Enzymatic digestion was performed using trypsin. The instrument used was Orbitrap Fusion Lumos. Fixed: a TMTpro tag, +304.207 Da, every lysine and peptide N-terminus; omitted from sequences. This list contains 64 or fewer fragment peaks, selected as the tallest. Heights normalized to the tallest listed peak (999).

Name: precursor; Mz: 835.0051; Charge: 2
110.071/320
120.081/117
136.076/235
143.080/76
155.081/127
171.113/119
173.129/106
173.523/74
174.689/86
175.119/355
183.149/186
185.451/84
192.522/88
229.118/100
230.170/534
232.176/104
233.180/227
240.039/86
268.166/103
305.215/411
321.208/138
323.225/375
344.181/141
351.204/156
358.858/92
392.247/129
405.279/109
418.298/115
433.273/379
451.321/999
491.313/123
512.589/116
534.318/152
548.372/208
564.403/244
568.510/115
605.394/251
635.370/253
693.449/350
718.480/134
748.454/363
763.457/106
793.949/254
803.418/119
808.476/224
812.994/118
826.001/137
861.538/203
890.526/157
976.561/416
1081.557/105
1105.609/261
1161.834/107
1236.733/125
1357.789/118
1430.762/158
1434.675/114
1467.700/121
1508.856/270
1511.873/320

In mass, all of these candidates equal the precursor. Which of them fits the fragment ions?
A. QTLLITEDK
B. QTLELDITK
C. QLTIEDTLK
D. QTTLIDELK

Choose D, QTTLIDELK.

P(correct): 99%
Peak assignments: y1 +K 451.321 | y2 +L 564.403 | y3 +E 693.449 | y4 +D 808.476 | y8 1236.733 | b1 +Q 433.273 | b2 +T 534.318 | b3 +T 635.370 | b4 +L 748.454 | b5 +I 861.538 | b6 +D 976.561 | b7 +E 1105.609 | a1 405.279 | precursor-H2O++ 826.001 | cleaved tag 305.215